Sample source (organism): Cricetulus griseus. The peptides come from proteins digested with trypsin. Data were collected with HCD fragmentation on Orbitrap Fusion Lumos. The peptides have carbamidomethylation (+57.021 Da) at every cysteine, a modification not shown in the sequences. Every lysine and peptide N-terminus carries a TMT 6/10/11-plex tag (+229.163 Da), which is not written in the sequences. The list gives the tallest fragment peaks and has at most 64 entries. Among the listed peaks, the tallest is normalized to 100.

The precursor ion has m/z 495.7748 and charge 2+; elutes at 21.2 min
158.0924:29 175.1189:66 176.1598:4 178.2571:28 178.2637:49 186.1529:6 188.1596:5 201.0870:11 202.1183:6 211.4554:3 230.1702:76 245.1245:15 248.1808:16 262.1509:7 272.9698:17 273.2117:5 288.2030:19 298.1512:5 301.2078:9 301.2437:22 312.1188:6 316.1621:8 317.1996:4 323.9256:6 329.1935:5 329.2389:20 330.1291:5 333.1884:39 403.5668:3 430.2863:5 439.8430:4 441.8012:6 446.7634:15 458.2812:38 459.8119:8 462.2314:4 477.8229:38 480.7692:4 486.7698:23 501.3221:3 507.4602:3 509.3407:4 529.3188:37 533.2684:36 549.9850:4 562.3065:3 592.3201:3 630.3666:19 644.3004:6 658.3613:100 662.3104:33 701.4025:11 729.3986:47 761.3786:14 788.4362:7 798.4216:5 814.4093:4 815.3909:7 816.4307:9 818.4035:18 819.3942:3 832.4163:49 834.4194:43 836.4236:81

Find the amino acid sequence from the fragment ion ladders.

Converting the precursor at m/z 495.7748 (2+) to neutral mass gives 989.535 Da.

The y series is read from the C-terminus and starts from water plus a proton (19.018):
y1 175.1189: +156.1011 = R
y2 262.1509: +87.0320 = S
y3 333.1884: +71.0375 = A
y4 462.2314: +129.0430 = E
y5 533.2684: +71.0370 = A
y6 662.3104: +129.0420 = E
Interval from the last y ion to the full peptide (MH+): 328.23 = V with the terminal +229.16

b ladder as read from the N-terminus, with a proton (1.007) as the base:
b1 329.2389: +328.2316 = V with the terminal +229.16
b2 458.2812: +129.0423 = E
b3 529.3188: +71.0376 = A
b4 658.3613: +129.0425 = E
b5 729.3986: +71.0373 = A
b6 816.4307: +87.0321 = S
Final b -> MH+ less water: 156.10 = R

The matched sequence, VEAEASR, has a theoretical mass of 989.534 Da.

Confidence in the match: confident
Assignments:
y1-17	158.0924
y1	175.1189
int EA	201.0870
intact tag	230.1702
y2-17	245.1245
y2	262.1509
a1	301.2437
int EAE-18	312.1188
y3-17	316.1621
b1	329.2389
int EAE	330.1291
y3	333.1884
a2	430.2863
b2	458.2812
y4	462.2314
precursor-18(2+)	486.7698
a3	501.3221
b3	529.3188
y5	533.2684
a4	630.3666
y6-18	644.3004
b4	658.3613
y6	662.3104
a5	701.4025
b5	729.3986
a6	788.4362
b6-18	798.4216
b6	816.4307